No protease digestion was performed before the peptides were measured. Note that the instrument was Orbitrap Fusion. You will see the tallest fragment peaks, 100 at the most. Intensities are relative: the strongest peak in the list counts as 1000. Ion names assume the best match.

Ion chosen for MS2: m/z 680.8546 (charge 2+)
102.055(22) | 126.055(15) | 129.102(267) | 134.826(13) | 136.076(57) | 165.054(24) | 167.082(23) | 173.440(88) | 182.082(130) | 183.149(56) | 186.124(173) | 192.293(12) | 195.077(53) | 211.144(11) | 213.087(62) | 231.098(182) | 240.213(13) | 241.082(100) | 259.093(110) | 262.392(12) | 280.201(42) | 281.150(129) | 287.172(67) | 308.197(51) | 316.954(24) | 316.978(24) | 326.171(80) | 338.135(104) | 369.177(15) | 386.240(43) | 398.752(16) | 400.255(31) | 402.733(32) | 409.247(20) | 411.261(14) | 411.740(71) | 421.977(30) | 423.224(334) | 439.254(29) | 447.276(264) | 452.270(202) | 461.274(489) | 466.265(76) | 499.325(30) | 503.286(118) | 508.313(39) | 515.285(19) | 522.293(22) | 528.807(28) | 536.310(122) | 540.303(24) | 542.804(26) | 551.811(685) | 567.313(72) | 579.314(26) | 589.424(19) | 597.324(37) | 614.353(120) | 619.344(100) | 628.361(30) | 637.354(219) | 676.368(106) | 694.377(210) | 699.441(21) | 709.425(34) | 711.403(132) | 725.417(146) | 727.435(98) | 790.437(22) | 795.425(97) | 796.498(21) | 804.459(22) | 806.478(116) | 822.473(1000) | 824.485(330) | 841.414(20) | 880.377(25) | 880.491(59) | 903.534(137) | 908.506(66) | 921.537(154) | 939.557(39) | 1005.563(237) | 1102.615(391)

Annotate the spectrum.
a1 at 102.055; immonium Y at 136.076; y1 at 182.082; a2 at 231.098; b2-H2O at 241.082; b2 at 259.093; y2 at 281.150; int TGK at 287.172; int PPL at 308.197; int PLD at 326.171; b3-H2O at 338.135; int TGKV at 386.240; int LTGK at 400.255; y3 at 409.247; int PPLD at 423.224; int PLDL at 439.254; y4 at 466.265; y9^2 at 503.286; int PPLDL at 536.310; int PLDLT at 540.303; y10-H2O^2 at 542.804; y10^2 at 551.811; y5 at 567.313; int PLDLTG at 597.324; int PPLDLT at 637.354; y7 at 795.425; y8 at 908.506; y9 at 1005.563; y10 at 1102.615

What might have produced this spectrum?
EEPPLDLTGKVY [0.99]

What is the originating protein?
Signal-induced proliferation-associated 1-like protein 3 (SIPA1L3, O60292), residues 1708 to 1719.